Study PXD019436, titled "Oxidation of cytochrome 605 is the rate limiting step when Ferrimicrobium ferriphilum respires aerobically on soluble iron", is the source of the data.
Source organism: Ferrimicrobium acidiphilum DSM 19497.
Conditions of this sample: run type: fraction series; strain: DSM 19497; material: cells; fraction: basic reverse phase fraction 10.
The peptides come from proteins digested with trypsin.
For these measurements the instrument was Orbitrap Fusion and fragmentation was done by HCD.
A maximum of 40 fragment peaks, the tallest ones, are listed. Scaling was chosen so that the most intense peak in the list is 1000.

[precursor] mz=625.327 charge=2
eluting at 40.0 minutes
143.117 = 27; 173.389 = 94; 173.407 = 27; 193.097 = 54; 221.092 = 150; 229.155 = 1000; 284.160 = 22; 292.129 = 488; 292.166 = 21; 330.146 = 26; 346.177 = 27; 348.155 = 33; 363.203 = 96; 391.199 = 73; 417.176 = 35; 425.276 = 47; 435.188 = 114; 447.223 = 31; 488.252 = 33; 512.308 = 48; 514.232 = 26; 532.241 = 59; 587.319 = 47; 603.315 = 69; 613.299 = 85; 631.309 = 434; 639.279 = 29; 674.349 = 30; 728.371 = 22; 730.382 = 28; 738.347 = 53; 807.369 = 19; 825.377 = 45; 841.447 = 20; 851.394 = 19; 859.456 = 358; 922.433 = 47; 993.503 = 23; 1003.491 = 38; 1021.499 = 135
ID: GYAVPSYSPVPL
Confidence: 99%
PTMs: none
Formula: C60H88N12O17
Calculated mass: 1248.6390 Da
Explained intensity: 85%
Precursor neutral mass: 1248.639 Da
Residues whose order the peaks leave open: G1-Y2, S6-Y7, P11-L12
Assigned peaks: 193.097 a_2 | 221.092 b_2 | 229.155 y_2 | 284.160 internal-VPS | 292.129 b_3 | 330.146 internal-PSY-H2O | 348.155 internal-PSY | 363.203 a_4 | 391.199 b_4 | 425.276 y_4 | 435.188 internal-PSYS | 447.223 internal-VPSY | 488.252 b_5 | 512.308 y_5 | 532.241 internal-PSYSP | 631.309 internal-PSYSPV | 738.347 b_7 | 807.369 b_8-H2O | 825.377 b_8 | 841.447 y_8-H2O | 859.456 y_8 | 922.433 b_9 | 993.503 a_10 | 1003.491 b_10-H2O | 1021.499 b_10